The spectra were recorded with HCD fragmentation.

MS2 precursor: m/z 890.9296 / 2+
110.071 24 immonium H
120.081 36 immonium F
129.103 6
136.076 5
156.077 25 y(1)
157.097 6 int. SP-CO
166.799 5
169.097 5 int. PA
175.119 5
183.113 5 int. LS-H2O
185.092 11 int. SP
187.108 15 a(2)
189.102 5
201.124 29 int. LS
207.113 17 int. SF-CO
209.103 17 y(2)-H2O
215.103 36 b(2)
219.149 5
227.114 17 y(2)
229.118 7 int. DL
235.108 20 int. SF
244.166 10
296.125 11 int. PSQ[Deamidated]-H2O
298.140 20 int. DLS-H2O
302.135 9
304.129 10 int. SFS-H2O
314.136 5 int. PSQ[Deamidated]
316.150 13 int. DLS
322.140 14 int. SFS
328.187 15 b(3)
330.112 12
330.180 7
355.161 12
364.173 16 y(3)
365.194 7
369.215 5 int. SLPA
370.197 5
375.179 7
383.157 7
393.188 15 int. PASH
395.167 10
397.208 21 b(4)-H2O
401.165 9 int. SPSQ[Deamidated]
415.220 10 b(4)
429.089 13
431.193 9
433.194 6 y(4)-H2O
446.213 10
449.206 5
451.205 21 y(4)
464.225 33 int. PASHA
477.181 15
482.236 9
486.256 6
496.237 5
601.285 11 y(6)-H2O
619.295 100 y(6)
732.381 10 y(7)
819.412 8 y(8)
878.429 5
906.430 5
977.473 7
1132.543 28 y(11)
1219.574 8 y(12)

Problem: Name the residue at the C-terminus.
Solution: Histidine, written H.

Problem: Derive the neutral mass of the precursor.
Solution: 1779.845 Da; that is (m/z − 1.00728) times 2.

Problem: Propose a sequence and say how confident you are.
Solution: VDLSFSPSQ[Deamidated]SLPASHAH, 0.99

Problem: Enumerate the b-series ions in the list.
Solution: b2, b3 and b4.

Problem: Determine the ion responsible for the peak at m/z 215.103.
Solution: The ion at m/z 215.103 is b(2), corresponding to the first 2 residues (VD), charge 1+.

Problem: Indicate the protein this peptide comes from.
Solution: Alpha-2-macroglobulin (A2M, P01023), residues 568 to 584.